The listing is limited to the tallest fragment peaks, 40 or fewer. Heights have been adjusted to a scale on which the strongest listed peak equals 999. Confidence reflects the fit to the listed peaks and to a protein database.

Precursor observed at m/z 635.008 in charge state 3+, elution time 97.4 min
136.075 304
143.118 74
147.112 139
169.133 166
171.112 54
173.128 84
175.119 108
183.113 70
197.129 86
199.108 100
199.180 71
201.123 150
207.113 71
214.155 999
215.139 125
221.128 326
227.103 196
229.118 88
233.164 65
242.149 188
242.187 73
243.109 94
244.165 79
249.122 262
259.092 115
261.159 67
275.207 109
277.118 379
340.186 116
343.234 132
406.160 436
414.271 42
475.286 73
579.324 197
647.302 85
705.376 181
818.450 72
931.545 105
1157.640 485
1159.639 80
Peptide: [Carbamidomethyl]-ALFEEVPELLTEAEKK, probability 70%
Precursor neutral mass: 1902.002 Da
Fragment ions:
136.075 304 n/a
143.118 74 n/a
147.112 139 y1
169.133 166 n/a
171.112 54 n/a
173.128 84 n/a
175.119 108 n/a
183.113 70 n/a
197.129 86 n/a
199.108 100 n/a
199.180 71 n/a
201.123 150 n/a
207.113 71 n/a
214.155 999 a2
215.139 125 n/a
221.128 326 n/a
227.103 196 n/a
229.118 88 n/a
233.164 65 n/a
242.149 188 b2
242.187 73 n/a
243.109 94 n/a
244.165 79 n/a
249.122 262 n/a
259.092 115 n/a
261.159 67 n/a
275.207 109 y2
277.118 379 n/a
340.186 116 int. PEL
343.234 132 n/a
406.160 436 int. FEE
414.271 42 n/a
475.286 73 y4
579.324 197 y10^2+
647.302 85 b5
705.376 181 y6
818.450 72 n/a
931.545 105 y8
1157.640 485 y10
1159.639 80 n/a

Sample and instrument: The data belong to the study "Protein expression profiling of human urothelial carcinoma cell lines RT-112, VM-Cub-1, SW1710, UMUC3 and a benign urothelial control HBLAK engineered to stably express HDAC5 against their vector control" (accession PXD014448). The origin of the sample is Homo sapiens. Cells lysed in urea/thiourea/CHAPS buffer, proteins stacked in acrylamide gel, in-gel trypsin digestion; label-free LC-MS on Ultimate 3000 RSLC with 2 h gradient and Q Exactive Plus, data-dependent top10; MaxQuant LFQ. The sample: strain: RT-112; material: cultured cells; genotype: HDAC5 overexpression (lentiviral); health: urothelial carcinoma; medium: DMEM GlutaMAX with 10% fetal calf serum. The digestion used trypsin. The technique used to fragment the peptides was HCD.